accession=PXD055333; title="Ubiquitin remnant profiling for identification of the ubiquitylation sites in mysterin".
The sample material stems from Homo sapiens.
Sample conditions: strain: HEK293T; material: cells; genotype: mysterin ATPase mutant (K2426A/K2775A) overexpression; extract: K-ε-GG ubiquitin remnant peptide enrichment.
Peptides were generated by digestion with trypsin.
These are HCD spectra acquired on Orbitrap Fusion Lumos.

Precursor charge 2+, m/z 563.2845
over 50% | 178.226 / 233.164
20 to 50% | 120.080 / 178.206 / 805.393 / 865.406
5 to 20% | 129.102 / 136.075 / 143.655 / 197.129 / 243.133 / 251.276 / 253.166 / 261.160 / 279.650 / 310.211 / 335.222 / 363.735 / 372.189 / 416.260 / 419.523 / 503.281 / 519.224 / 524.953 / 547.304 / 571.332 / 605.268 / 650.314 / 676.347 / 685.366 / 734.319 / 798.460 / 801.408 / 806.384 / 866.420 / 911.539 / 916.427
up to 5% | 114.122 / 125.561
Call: FISQM[Oxidation]K[GG]EI
Match probability: 0.90
Next best: none found
Chemical formula: C49H80N12O16S | Precursor mass error: +0.8 ppm | Share of listed intensity explained: 39% | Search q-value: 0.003 | Protein match: Zinc finger MYM-type protein 1 (ZMYM1, Q5SVZ6)
Peak labels: 120.080 (F immonium), 233.164 (a_2), 243.133 (y_2-H2O), 261.160 (b_2), 503.281 (y_3), 519.224 (internal M[Oxidation]K[GG]E), 605.268 (b_5-H2O), 650.314 (y_4), 801.408 (y_6-CH4SO), 865.406 (y_6)